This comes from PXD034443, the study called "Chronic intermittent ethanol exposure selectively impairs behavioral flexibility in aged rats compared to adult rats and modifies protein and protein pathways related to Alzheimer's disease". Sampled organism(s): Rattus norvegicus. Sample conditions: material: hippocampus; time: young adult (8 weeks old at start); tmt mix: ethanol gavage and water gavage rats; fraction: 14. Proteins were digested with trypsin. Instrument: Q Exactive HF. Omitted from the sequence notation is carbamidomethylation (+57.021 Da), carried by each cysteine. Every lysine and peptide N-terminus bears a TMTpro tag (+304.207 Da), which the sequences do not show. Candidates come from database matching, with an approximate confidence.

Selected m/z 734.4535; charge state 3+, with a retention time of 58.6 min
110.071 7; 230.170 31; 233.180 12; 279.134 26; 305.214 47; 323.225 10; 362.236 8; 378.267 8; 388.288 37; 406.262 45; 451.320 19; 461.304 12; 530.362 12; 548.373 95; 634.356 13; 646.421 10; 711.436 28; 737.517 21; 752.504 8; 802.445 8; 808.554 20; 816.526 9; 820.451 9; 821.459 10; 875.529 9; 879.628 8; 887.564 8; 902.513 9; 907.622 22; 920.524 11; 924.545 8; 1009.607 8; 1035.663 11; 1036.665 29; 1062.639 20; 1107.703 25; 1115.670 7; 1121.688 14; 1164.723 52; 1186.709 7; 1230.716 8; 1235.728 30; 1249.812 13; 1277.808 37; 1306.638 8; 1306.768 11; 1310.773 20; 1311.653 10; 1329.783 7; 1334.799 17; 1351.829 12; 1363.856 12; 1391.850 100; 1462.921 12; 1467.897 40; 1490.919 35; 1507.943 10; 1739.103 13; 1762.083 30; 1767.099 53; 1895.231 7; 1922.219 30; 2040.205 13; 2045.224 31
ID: KAVEAGLNVKPY
Assignment confidence: almost certain, 99%
Modified residues: only the fixed ones | Theoretical neutral mass: 2200.3401 Da | Error: -0.7 ppm | Share of listed intensity explained: 39% | Bonds covered: 10 of 11 | Protein: Cytoplasmic aconitate hydratase (Aco1, Q63270) | Organism: Rattus norvegicus | Observed mass: 2200.339 Da | Stretches of unproven order: P11-Y12
Fragment annotation: 279.13 y2, 305.21 tag ion, 646.42 int NVK, 711.44 y3, 737.52 b1, 808.55 b2, 879.63 a3, 907.62 b3, 924.55 y5, 1036.67 b4, 1107.70 b5, 1164.72 b6, 1249.81 a7, 1277.81 b7, 1363.86 a8, 1391.85 b8, 1462.92 a9, 1490.92 b9